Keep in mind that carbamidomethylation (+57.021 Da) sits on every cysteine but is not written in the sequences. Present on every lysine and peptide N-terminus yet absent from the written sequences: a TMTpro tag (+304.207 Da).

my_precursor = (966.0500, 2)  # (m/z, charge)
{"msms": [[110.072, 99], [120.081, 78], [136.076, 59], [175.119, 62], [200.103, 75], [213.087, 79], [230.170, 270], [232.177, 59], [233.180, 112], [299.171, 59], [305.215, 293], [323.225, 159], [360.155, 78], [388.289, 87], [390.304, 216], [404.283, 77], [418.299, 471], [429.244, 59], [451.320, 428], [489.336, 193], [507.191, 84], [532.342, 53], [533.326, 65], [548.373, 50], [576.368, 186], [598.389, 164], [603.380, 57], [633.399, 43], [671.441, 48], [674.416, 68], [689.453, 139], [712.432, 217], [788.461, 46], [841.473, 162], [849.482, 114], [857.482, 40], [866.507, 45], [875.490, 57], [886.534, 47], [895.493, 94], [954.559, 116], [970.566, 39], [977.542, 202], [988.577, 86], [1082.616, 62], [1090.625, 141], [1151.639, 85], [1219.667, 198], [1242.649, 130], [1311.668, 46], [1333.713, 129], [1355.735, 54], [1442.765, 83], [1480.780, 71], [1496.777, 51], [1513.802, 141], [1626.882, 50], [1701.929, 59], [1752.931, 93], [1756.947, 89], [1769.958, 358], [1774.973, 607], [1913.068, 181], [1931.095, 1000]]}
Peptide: IASLCQLENFK
P(correct): 99%
Molecular formula: C74[13C]14H145N17[15N]4O24S
Theoretical neutral mass: 1930.0843 Da
Precursor mass error: +0.6 ppm
Share of listed intensity explained: 58%
Bond coverage: 10 of 10
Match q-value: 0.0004
Protein's organism: Python bivittatus
Measured neutral mass: 1930.085 Da
Labelled peaks:
451.320: y1
598.389: y2
712.432: y3
841.473: y4
954.559: y5
1082.616: y6
1242.649: y7
1355.735: y8
1442.765: y9
1513.802: y10
418.299: b1
489.336: b2
576.368: b3
689.453: b4
849.482: b5
977.542: b6
1090.625: b7
1219.667: b8
1333.713: b9
1480.780: b10
1496.777: y10-NH3
671.441: b4-H2O
390.304: a1
548.373: a3
1931.095: precursor
120.081: immonium F
305.215: whole tag

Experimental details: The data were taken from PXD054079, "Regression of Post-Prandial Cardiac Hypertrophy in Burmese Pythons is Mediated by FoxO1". The sample is from Python bivittatus. Conditions of this sample: material: heart ventricle tissue; mixed: pooled feeding timepoints (TMT multiplex). Proteolytic enzyme: trypsin. Acquisition instrument: Q Exactive HF-X. Fragment peaks have been charge-reduced to 1+ wherever their charge could be determined.